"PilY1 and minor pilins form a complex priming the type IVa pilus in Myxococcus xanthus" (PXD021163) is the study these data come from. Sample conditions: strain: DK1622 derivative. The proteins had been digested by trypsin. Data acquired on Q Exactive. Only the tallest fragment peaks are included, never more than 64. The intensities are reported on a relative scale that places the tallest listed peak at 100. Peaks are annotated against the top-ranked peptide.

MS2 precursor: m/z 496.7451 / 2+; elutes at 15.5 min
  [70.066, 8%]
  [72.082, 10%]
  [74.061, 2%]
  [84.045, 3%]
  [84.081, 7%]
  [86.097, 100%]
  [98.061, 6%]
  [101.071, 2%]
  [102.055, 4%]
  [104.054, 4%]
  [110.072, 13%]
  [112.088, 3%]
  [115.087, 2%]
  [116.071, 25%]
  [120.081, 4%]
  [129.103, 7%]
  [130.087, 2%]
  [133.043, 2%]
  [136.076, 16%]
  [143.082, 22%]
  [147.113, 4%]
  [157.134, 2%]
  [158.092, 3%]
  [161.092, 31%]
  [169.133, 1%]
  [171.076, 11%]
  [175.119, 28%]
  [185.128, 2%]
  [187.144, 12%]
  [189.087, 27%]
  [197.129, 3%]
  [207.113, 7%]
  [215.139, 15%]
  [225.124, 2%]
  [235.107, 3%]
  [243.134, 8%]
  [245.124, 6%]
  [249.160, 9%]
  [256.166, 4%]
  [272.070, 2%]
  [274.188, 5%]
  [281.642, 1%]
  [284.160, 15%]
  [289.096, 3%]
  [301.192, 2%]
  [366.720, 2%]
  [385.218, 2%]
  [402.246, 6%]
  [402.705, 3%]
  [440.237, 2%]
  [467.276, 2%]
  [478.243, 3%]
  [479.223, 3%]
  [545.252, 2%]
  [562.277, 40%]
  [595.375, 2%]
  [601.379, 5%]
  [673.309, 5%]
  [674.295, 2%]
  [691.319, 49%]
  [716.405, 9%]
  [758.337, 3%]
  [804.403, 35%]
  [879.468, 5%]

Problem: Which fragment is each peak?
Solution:
175.12: y1
274.19: y2
402.25: y3
562.28: y4
281.64: y4^2
691.32: y5
804.40: y6
402.71: y6^2
189.09: b2
158.09: y1-NH3
385.22: y3-NH3
545.25: y4-NH3
673.31: y5-H2O
674.30: y5-NH3
171.08: b2-H2O
284.16: b3-H2O
161.09: a2
187.14: int. TL-CO
197.13: int. TL-H2O
215.14: int. TL
225.12: int. LE-H2O
243.13: int. LE
289.10: int. C(+57.02)Q
72.08: immonium V
74.06: immonium T
84.05: immonium E-H2O
86.10: immonium L/I
101.07: immonium Q
102.06: immonium E
112.09: immonium R-NH3
133.04: immonium C(cam)

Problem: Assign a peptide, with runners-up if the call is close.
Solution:
1. STLEC(+57.02)QVR | 99%

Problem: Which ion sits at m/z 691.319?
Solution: m/z 691.319, ion y5, the last 5 residues (ECQVR), charge 1+.